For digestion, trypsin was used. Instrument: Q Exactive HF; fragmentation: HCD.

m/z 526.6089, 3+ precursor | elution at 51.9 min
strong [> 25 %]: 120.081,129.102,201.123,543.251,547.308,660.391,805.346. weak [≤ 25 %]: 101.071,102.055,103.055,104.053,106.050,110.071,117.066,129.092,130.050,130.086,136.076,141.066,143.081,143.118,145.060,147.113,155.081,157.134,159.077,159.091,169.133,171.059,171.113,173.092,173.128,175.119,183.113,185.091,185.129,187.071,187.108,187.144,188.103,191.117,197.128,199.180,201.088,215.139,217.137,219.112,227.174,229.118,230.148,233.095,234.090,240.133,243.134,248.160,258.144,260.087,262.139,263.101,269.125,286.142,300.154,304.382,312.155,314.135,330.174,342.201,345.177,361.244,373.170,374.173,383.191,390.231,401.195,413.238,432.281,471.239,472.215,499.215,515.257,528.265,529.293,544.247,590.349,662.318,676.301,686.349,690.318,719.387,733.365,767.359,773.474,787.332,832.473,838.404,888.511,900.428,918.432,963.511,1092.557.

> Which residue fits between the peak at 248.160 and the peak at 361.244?
For a gap of 113.084, the match is leucine or isoleucine (L/I), with residue mass 113.084.

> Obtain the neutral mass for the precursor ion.
Neutral mass: 1576.805 Da; formula: (m/z − 1.00728) × 3.

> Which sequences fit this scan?
ERDAAFDLLDALTK
Estimated probability: 0.99
Alternatives: n/a

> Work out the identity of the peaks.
[(102.06, "a1"), (120.08, "imm. F"), (129.10, "y1-H2O"), (130.09, "y1-NH3"), (143.08, "int. AA"), (147.11, "y1"), (157.13, "int. AL-CO"), (159.08, "int. DA-CO"), (185.13, "int. AL"), (187.07, "int. DA"), (187.14, "int. LT-CO"), (191.12, "int. AF-CO"), (197.13, "int. LT-H2O"), (199.18, "int. LL-CO"), (201.12, "int. DL-CO"), (215.14, "int. LT"), (219.11, "int. AF"), (227.17, "int. LL"), (229.12, "int. DL"), (230.15, "y2-H2O"), (248.16, "y2"), (263.10, "int. FD"), (269.13, "b2-NH3"), (300.15, "int. LDA"), (342.20, "int. DLL"), (361.24, "y3"), (413.24, "int. LLDA"), (432.28, "y4"), (472.22, "b4"), (515.26, "a5"), (529.29, "y5-H2O"), (543.25, "b5"), (547.31, "y5"), (660.39, "y6"), (690.32, "b6"), (773.47, "y7"), (787.33, "b7-H2O"), (805.35, "b7"), (918.43, "b8")]

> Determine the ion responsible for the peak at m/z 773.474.
mz=773.474; ion=y7; description=the last 7 residues (LLDALTK), charge 1+

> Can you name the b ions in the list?
b4, b5, b6, b7 and b8.

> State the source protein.
Uncharacterized protein (PCOR1329_LOCUS46146, A0ABN9U9Q5, Prorocentrum cordatum), residues 158 to 171.